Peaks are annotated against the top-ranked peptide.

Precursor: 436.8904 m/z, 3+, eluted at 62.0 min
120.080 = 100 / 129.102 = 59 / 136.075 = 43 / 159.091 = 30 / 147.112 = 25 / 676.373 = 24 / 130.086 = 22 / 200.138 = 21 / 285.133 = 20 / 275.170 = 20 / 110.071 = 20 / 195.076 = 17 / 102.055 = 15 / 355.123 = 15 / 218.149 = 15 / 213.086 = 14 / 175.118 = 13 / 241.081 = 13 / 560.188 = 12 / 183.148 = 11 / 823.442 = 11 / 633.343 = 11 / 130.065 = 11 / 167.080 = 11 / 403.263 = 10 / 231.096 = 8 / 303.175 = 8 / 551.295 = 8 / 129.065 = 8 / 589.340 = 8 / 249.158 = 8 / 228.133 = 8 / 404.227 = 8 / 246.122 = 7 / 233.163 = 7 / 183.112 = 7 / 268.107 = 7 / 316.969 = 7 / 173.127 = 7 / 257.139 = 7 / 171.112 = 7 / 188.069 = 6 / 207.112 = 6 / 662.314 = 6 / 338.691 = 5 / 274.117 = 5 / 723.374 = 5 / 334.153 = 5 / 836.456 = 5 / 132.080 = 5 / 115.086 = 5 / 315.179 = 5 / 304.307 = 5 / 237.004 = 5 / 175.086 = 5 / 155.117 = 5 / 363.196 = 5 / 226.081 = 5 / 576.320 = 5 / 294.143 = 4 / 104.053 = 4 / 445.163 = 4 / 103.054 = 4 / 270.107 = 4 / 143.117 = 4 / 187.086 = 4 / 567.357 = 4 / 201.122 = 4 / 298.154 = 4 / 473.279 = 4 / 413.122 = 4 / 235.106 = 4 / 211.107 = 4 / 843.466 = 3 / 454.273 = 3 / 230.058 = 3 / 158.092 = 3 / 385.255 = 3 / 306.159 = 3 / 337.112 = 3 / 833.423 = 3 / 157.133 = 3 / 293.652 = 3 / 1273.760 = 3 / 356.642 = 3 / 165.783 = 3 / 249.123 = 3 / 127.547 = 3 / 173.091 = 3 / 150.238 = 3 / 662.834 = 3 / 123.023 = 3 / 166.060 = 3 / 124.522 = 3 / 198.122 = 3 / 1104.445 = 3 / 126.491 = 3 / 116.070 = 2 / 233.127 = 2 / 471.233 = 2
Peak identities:
120.080 → F immonium
129.102 → y(1)-H2O
159.091 → W immonium
147.112 → y(1)
676.373 → y(6)
130.086 → y(1)-NH3
200.138 → y(2)-H2O
275.170 → y(3)
102.055 → a(1)
355.123 → b(3)-H2O
218.149 → y(2)
241.081 → b(2)-H2O
823.442 → y(7)
403.263 → y(4)
231.096 → a(2)
589.340 → y(5)
338.691 → y(6)²⁺
201.122 → y(2)-NH3
385.255 → y(4)-H2O
Suggested sequence: EENLFSWKGAK - 99%
Mods: none
Formula: C60H89N15O18
Precursor error: -1.2 ppm
Matched intensity: 45%
Backbone bonds with an ion: 7 of 10
Order not shown by the fragments: E1-L4

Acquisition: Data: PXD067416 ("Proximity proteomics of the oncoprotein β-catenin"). The material is from Homo sapiens. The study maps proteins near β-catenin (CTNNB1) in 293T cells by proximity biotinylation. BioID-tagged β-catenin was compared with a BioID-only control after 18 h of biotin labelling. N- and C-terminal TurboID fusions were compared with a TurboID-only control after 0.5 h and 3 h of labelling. Experimental condition: strain: HEK293T; material: cells, streptavidin pull-down of biotinylated proteins; treatment: biotin; dose: 500 µM biotin; time: 3 h biotin labelling; medium: DMEM with 10% fetal bovine serum. Protease for the digest: trypsin. Instrument used: LTQ Orbitrap Velos. Fragmentation used: HCD.